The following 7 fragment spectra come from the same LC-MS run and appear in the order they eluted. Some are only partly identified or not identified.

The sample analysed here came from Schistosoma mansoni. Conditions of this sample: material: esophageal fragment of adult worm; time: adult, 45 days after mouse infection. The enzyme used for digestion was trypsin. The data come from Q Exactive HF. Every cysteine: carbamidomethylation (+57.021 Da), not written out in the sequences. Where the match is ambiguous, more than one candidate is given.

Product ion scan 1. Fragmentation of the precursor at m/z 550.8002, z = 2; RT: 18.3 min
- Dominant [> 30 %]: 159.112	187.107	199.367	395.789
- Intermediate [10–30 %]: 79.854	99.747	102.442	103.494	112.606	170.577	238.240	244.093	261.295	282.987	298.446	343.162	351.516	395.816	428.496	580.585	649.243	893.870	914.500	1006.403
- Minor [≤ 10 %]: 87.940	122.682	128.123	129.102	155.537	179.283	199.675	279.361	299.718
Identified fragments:
914.500  y8
187.107  b2
129.102  y1-H2O
159.112  a2
343.162  NEV internal
First choice: SVAENEVKPK
Confidence in the match: about even

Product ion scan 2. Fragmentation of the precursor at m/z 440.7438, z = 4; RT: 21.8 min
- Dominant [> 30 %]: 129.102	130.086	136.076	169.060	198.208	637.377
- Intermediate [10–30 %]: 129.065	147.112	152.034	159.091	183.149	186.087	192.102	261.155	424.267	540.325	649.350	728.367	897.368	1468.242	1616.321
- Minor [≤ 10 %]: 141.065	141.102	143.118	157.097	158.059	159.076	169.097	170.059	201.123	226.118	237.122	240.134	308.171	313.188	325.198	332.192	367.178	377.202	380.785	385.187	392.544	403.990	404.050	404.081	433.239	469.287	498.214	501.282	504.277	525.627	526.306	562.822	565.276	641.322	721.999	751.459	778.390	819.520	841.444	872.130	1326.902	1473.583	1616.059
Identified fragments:
147.112  y1
332.192  y3
433.239  y4
504.277  y5
728.367  y7
841.444  y8
525.627  y15+++
186.087  b2
129.102  y1-H2O
130.086  y1-NH3
169.060  b2-NH3
First choice: GQPARPSKPISHATGQK
Confidence in the match: highly likely
PTMs: none
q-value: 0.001
Species: Schistosoma mansoni
Residues the ladder does not order: G1-Q2, P3-P9, S11-H12, G15-Q16

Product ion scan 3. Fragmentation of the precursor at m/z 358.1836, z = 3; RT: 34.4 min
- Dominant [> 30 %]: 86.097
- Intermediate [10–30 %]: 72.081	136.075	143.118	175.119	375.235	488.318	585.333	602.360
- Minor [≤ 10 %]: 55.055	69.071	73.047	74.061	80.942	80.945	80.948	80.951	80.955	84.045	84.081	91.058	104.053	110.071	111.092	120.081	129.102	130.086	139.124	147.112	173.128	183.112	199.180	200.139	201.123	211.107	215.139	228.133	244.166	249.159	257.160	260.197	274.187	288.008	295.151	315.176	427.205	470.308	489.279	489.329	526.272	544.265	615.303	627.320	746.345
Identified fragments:
175.119  y1
544.265  y4
615.303  y5
746.345  y6
295.151  y2-NH3
129.102  a2
228.133  GGI internal
72.081  immonium V
74.061  immonium T
86.097  immonium L/I
104.053  immonium M
110.071  immonium H
First choice: VGGIMATMHR
Confidence in the match: highly likely
PTMs: none
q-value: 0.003
Residues the ladder does not order: V1-I4, T7-H9

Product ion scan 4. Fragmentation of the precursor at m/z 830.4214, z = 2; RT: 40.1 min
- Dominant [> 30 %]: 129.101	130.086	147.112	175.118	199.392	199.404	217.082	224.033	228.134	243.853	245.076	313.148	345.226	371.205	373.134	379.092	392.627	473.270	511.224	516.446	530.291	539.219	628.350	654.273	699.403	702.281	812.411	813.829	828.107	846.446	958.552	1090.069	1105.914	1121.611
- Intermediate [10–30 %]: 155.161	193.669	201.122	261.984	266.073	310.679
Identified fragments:
147.112  y1
473.270  y5
530.291  y6
958.552  y10
1121.611  y11
539.219  b5
702.281  b6
129.101  y1-H2O
130.086  y1-NH3
201.122  y2-NH3
511.224  a5
313.148  GPGT internal
First choice: DQTGHYLTTIGPGTAK
Confidence in the match: highly likely
PTMs: none
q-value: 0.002
Species: Schistosoma mansoni
Residues the ladder does not order: D1-H5, L7-I10, P12-A15

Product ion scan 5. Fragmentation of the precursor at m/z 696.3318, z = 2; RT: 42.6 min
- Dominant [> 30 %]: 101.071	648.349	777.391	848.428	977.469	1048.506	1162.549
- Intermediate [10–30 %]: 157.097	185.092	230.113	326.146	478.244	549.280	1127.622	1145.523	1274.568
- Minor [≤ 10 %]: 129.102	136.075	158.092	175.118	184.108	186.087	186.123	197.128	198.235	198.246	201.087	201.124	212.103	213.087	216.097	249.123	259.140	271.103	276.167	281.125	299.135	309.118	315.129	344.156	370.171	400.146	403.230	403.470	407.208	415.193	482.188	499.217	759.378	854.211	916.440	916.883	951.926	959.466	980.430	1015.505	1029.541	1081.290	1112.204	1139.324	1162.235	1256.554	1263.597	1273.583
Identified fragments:
1048.506  y9
1162.549  y10
1263.597  y11
230.113  b2
344.156  b3
129.102  y1-H2O
1145.523  y10-NH3
212.103  b2-H2O
213.087  b2-NH3
326.146  b3-H2O
101.071  a1
415.193  NVSN internal
First choice: QTNDIVNVSNCK
Confidence in the match: highly likely
PTMs: only the fixed ones
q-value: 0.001
Species: Schistosoma mansoni
Residues the ladder does not order: D4-K12

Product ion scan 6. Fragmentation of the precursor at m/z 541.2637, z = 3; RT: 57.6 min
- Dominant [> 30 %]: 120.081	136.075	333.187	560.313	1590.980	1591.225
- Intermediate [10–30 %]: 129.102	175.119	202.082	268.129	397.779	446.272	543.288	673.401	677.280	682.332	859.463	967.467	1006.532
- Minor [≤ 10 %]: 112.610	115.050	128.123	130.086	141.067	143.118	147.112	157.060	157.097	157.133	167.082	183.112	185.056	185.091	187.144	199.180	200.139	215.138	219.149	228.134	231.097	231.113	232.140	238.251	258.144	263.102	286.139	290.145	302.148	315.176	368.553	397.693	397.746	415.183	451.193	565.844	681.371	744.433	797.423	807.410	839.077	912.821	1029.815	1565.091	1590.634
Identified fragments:
175.119  y1
232.140  y2
333.187  y3
446.272  y4
560.313  y5
673.401  y6
744.433  y7
859.463  y8
1006.532  y9
202.082  b2
315.176  y3-H2O
543.288  y5-NH3
185.056  b2-NH3
157.097  PS-CO internal
167.082  PS-H2O internal
185.091  PS internal
187.144  LT-CO internal
200.139  LN-CO internal
215.138  LT internal
228.134  LN internal
231.097  TE internal
263.102  FD internal
268.129  PST-H2O internal
286.139  PST internal
415.183  PSTE internal
677.280  PSTEFD internal
120.081  immonium F
First choice: SNPSTEFDALNLTGR
Confidence in the match: almost certain
PTMs: none
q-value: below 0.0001
Residues the ladder does not order: S1-N2, P3-E6

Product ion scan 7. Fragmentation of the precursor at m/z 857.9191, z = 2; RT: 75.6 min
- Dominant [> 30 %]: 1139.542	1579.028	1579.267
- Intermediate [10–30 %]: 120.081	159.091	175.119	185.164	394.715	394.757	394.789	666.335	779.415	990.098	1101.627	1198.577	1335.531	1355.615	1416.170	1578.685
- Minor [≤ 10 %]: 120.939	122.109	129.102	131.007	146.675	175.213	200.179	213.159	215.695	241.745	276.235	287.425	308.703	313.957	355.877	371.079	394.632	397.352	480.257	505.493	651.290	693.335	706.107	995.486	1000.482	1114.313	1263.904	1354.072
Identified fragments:
175.119  y1
480.257  y4
666.335  y5
995.486  y8
1139.542  y10
1355.615  y12
213.159  b2
185.164  a2
120.081  immonium F
159.091  immonium W
First choice: VLFDTGSIDTWFASR
Confidence in the match: highly likely
PTMs: none
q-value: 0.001
Species: Schistosoma mansoni
Residues the ladder does not order: V1-L2, D4-T5, G6-S7, I8-T10, F12-S14